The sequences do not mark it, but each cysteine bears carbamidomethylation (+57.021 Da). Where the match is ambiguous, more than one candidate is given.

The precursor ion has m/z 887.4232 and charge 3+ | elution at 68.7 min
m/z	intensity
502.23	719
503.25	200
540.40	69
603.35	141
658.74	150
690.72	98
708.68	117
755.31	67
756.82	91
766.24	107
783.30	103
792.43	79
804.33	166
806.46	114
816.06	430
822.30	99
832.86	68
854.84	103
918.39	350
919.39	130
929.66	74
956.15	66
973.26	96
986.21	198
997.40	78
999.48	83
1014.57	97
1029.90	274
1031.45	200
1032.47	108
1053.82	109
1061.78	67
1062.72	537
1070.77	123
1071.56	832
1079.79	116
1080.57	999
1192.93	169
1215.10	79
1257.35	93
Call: DVPKSQVGGETDTTDVINNSTPKEE
Posterior probability: 90%
Runners-up: none
Modifications: none | Molecular formula: C109H178N30O47 | Monoisotopic mass: 2659.2461 Da | Precursor mass error: +0.6 ppm | Intensity explained: 44% | Protein match: Uncharacterized serine-rich protein C18E5.07 (SPBC18E5.07, O94497) | Location: 403-427 | Species: Schizosaccharomyces pombe | Observed mass: 2659.248 Da
Peak annotations: 502.23 y4, 503.25 y4 isotope, 603.35 y5, 708.68 b14²⁺, 756.82 b15-H2O²⁺, 766.24 b15²⁺, 804.33 y7, 806.46 b16-H2O²⁺, 832.86 y15²⁺, 918.39 y8, 919.39 y8 isotope, 986.21 b19²⁺, 997.40 b10, 1029.90 b20²⁺, 1031.45 y9, 1032.47 y9 isotope, 1079.79 b21²⁺, 1192.93 b23²⁺, 1257.35 b24²⁺

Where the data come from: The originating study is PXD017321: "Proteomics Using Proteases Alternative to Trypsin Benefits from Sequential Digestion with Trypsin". This one is from Schizosaccharomyces pombe OY26. Instrument: LTQ Orbitrap Elite; fragmentation: CID. Fragments were measured at unit resolution, so match them within 0.5 m/z.